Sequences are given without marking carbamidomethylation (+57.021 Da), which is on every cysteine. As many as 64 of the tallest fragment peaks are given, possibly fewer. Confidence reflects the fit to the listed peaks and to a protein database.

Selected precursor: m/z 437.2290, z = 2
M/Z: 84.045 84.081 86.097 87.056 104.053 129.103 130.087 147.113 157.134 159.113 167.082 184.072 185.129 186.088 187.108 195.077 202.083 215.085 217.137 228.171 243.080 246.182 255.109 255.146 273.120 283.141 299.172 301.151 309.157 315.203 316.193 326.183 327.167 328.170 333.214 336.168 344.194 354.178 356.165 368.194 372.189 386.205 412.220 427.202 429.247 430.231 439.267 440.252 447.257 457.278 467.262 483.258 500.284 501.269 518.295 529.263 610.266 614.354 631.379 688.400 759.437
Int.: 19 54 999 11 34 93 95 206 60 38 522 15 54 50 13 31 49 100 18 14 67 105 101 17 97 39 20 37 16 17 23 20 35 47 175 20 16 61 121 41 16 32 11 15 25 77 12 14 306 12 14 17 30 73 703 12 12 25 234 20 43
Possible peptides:
  [-18.0106]-EMLANSVK - 99%
Modifications: cyclisation to pyroglutamate on the N-terminus
Theoretical neutral mass: 872.4426 Da
Bond coverage: 6 of 7
Precursor neutral mass: 872.443 Da
Order not fixed by the main ion series: E1-M2
Annotation: 84.045 = a1, 84.081 = immonium K-NH3, 86.097 = immonium L/I, 87.056 = immonium N, 104.053 = immonium M, 129.103 = y1-H2O, 130.087 = y1-NH3, 147.113 = y1, 157.134 = int. LA-CO, 159.113 = int. SV-CO, 184.072 = int. NS-H2O, 185.129 = int. LA, 186.088 = int. AN, 187.108 = int. SV, 202.083 = int. NS, 215.085 = a2, 228.171 = y2-H2O, 243.080 = b2, 246.182 = y2, 255.109 = int. ANS-H2O, 273.120 = int. ANS, 283.141 = int. NSV-H2O, 299.172 = int. LAN, 301.151 = int. NSV, 315.203 = y3-H2O, 316.193 = y6^2+, 328.170 = a3, 333.214 = y3, 356.165 = b3, 372.189 = int. ANSV, 386.205 = int. LANS, 427.202 = b4, 429.247 = y4-H2O, 430.231 = y4-NH3, 447.257 = y4, 500.284 = y5-H2O, 501.269 = y5-NH3, 518.295 = y5, 610.266 = b6-H2O, 614.354 = y6-NH3, 631.379 = y6

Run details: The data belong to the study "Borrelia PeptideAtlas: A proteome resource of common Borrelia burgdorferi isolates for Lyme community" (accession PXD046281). The sample material stems from Borreliella burgdorferi. Conditions of this sample: run type: fraction series; strain: B31-5A4; extract: total proteome, high pH reversed-phase fractionation; fraction: fraction 8.